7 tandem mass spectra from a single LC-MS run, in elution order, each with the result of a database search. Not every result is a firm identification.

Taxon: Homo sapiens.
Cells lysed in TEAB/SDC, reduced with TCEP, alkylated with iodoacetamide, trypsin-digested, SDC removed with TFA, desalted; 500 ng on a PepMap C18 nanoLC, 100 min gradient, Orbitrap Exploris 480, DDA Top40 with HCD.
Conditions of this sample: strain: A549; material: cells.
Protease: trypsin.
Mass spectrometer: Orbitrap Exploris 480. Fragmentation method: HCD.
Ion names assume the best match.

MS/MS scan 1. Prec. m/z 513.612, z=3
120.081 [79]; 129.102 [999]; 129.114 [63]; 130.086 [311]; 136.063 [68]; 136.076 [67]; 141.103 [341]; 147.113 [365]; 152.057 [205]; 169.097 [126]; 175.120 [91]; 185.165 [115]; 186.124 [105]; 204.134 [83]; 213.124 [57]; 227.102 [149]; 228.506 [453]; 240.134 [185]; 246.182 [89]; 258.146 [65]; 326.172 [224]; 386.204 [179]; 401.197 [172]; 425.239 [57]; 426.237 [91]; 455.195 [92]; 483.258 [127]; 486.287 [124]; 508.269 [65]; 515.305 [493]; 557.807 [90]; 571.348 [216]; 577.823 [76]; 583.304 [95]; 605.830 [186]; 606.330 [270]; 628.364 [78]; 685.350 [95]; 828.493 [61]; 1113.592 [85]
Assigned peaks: 129.102 is y1-H2O | 130.086 is y1-NH3 | 147.113 is y1 | 240.134 is b2-H2O | 246.182 is y2 | 258.146 is b2 | 326.172 is internal PEV | 425.239 is internal PEVV | 426.237 is b4 | 571.348 is y5 | 605.830 is y10^2 | 606.330 is y10^2 isotope | 828.493 is y7 | 1113.592 is y9
Top hit: KEAPPM[Carbamidomethyl]EKPEVVK, uncertain, 45% or KEAPPMEK[Carbamidomethyl]PEVVK, outside chance, 10% or K[Carbamidomethyl]EAPPMEKPEVVK, outside chance, 5%
Too few site-determining ions to place the modification firmly.

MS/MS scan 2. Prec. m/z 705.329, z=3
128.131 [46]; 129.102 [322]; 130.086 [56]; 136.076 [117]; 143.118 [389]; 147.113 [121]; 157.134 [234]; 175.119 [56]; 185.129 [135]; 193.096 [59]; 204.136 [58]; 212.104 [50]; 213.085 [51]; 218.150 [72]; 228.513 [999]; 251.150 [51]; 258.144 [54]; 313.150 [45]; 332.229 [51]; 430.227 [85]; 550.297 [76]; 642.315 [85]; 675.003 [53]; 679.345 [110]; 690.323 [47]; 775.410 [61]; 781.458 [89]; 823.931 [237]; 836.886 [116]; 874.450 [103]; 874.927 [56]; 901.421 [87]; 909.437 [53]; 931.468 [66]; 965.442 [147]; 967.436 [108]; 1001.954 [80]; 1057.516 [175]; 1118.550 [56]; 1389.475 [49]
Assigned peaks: 129.102 is y1-H2O | 130.086 is y1-NH3 | 136.076 is immonium Y | 147.113 is y1 | 157.134 is a2 | 185.129 is b2 | 332.229 is y2 | 550.297 is y4 | 642.315 is b6 | 679.345 is y5 | 836.886 is y13^2 | 965.442 is y15^2
Top hit: LAEQAERYDEMVESMK[Carbamidomethyl]K, uncertain, 40%

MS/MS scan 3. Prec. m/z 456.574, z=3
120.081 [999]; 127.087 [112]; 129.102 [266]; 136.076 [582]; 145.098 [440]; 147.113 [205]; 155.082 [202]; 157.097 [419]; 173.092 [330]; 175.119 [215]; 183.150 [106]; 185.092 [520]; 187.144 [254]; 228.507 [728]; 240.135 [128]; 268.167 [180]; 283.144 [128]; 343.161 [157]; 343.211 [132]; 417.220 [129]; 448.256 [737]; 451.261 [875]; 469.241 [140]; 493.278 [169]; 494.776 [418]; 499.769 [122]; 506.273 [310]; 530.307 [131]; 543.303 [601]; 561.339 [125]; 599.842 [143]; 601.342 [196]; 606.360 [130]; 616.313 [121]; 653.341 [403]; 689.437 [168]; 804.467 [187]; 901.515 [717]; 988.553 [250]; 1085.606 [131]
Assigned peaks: 120.081 is immonium F | 136.076 is immonium Y | 175.119 is y1 | 343.211 is y3 | 469.241 is b4 | 506.273 is y4 | 616.313 is b5 | 653.341 is y5
Top hit: KAPD[Carbamidomethyl]FVFYAPR, uncertain, 40% or K[Carbamidomethyl]APDFVFYAPR, outside chance, 25% or [Carbamidomethyl]-KAPDFVFYAPR, outside chance, 5%
Too few site-determining ions to place the modification firmly.

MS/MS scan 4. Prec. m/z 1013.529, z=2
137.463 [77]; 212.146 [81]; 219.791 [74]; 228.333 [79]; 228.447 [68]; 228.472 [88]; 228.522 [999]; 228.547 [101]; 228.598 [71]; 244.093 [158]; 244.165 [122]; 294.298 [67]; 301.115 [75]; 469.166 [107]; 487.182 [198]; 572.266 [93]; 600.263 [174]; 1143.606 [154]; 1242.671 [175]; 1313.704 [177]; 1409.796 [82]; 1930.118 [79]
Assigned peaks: 244.093 is b2 | 244.165 is y2 | 301.115 is b3 | 469.166 is b5-H2O | 487.182 is b5 | 572.266 is a6 | 600.263 is b6 | 1143.606 is y10 | 1242.671 is y11 | 1313.704 is y12
Top hit: [Carbamidomethyl]-DAGEGLLAVQITDQEGKPK, outside chance, 30% or D[Carbamidomethyl]AGEGLLAVQITDQEGKPK, outside chance, 10%
Too few site-determining ions to place the modification firmly.

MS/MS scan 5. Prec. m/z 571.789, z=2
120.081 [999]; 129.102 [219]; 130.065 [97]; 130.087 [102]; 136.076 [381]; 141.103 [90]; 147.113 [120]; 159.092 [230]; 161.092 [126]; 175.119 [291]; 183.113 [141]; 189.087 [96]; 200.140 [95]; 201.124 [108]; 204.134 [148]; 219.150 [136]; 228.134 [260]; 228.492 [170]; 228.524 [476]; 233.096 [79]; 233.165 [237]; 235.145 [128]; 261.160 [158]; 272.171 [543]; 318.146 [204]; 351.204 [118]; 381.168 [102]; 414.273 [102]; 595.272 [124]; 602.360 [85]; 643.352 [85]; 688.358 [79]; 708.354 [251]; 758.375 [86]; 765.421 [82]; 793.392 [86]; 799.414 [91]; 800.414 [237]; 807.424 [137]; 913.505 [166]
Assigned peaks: 120.081 is immonium F | 129.102 is y1-H2O | 130.087 is y1-NH3 | 147.113 is y1 | 161.092 is a2 | 189.087 is b2 | 318.146 is b3-H2O | 595.272 is y4 | 708.354 is y5 | 807.424 is y6
Top hit: STFVLDE[Carbamidomethyl]FK, outside chance, 30% or STFVLD[Carbamidomethyl]EFK, outside chance, 30%
Too few site-determining ions to place the modification firmly.

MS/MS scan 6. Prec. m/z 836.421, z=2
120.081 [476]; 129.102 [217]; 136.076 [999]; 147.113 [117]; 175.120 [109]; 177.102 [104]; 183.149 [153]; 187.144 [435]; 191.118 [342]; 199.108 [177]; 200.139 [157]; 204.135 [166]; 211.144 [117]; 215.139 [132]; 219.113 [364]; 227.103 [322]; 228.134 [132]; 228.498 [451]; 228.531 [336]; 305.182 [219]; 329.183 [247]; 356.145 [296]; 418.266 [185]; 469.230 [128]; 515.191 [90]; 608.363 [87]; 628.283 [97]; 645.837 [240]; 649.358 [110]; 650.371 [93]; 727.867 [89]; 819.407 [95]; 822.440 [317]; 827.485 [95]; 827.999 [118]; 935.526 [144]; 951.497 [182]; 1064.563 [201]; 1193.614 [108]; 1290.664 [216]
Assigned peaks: -
Top hit: unassigned

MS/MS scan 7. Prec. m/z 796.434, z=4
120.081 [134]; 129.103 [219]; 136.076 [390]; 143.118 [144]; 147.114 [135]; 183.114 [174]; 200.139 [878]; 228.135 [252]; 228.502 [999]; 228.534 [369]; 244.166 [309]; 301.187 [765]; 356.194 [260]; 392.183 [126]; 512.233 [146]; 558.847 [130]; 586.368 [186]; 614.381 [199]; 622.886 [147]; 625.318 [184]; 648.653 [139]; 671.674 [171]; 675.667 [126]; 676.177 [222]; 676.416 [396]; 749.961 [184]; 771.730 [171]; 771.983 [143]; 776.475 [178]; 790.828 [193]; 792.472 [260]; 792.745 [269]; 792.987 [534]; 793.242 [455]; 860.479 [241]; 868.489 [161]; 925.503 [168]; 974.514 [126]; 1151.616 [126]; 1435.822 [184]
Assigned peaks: 120.081 is immonium F | 129.103 is y1-H2O | 136.076 is immonium Y | 147.114 is y1 | 200.139 is a2 | 228.135 is b2 | 244.166 is y2 | 356.194 is b3 | 392.183 is internal LDY | 860.479 is y15^2 | 925.503 is y8 | 1435.822 is y13
Top hit: NLQLDYVDLYLIHFPVSVKPGE[Carbamidomethyl]EVIPK, outside chance, 15% or NLQLDYVDLYLIHFPVSVKPGEE[Carbamidomethyl]VIPK, outside chance, 10% or NLQLDYVDLYLIHFPVSVK[Carbamidomethyl]PGEEVIPK, outside chance, 10%
Too few site-determining ions to place the modification firmly.